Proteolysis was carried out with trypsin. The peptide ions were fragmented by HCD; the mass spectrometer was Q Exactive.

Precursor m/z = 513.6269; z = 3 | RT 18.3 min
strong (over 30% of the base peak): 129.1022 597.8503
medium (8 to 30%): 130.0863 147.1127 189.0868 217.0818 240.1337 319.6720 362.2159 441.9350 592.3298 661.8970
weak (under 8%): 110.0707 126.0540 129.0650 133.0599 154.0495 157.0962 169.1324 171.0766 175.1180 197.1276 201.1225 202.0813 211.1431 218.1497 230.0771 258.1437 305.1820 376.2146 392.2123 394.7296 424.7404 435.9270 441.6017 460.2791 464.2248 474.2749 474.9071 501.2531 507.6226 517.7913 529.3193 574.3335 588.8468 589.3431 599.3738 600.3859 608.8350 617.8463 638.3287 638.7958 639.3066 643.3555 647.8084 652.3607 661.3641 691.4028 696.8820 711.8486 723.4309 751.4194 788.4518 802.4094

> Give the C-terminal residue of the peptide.
The residue is lysine (K).

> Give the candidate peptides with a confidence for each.
- SEKHRLPVSLSSAK 99%

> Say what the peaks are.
{"110.07": "Imm-H", "129.10": "y1-H2O", "130.09": "y1-NH3", "147.11": "y1", "169.13": "internal PV-CO", "189.09": "a2", "197.13": "internal PV", "201.12": "y2-NH3", "211.14": "internal LP", "217.08": "b2", "218.15": "y2", "240.13": "internal EK-H2O", "258.14": "internal EK", "305.18": "y3", "319.67": "b5²⁺", "376.21": "b6²⁺", "392.21": "y4", "394.73": "y8²⁺", "424.74": "b7²⁺", "441.60": "y12³⁺", "441.94": "y12³⁺ 13C", "464.22": "b4-H2O", "474.27": "b8²⁺", "507.62": "prec-H2O³⁺", "517.79": "b9²⁺", "529.32": "y10²⁺", "574.33": "b10²⁺", "588.85": "y11-H2O²⁺", "589.34": "y11-NH3²⁺", "592.33": "y6", "597.85": "y11²⁺", "617.85": "b11²⁺", "652.36": "b12-H2O²⁺", "661.36": "b12²⁺", "661.90": "y12²⁺", "691.40": "y7", "696.88": "b13²⁺", "723.43": "a6", "751.42": "b6", "788.45": "y8"}